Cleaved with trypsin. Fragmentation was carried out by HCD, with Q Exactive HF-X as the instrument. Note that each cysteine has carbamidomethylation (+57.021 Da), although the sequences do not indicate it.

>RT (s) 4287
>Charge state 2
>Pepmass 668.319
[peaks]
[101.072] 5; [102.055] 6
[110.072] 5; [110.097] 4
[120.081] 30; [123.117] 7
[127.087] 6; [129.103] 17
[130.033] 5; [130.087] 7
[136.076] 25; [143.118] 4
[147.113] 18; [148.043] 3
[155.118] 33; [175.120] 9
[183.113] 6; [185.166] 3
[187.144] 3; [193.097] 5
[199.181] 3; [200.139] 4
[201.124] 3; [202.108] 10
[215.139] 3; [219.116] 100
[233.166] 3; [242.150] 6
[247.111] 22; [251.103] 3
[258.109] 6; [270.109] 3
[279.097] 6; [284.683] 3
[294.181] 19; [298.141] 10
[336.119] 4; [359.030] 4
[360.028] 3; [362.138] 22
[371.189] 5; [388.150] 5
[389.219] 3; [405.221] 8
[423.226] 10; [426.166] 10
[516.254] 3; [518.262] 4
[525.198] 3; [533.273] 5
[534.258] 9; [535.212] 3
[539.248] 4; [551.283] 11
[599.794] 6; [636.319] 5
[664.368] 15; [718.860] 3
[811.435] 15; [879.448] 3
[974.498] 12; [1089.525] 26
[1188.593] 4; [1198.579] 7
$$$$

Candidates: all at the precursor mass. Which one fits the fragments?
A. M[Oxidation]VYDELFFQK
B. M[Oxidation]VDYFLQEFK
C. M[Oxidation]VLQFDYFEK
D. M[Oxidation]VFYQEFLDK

(B)

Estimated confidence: 99%
Fragment annotation: a2 219.116, F immonium 120.081, y8 1089.525, Y immonium 136.076, b3 362.138, b2 247.111, y2 294.181, y1 147.113, y1-18 129.103, y5 664.368, y6 811.435, y7 974.498, y4 551.283, int(DYF) 426.166, b3-64 298.141, y3 423.226, y4-17 534.258, y1-17 130.087, int(QE) 258.109, b2-64 183.113, int(DY) 279.097, int(LQ) 242.150, E immonium 102.055, Q immonium 101.072, p-64^2 636.319, y4-18 533.273, int(DYFL) 539.248, int(FLQE) 518.262, y9 1188.593, int(FLQ) 389.219, int(DY-28) 251.103, b4 525.198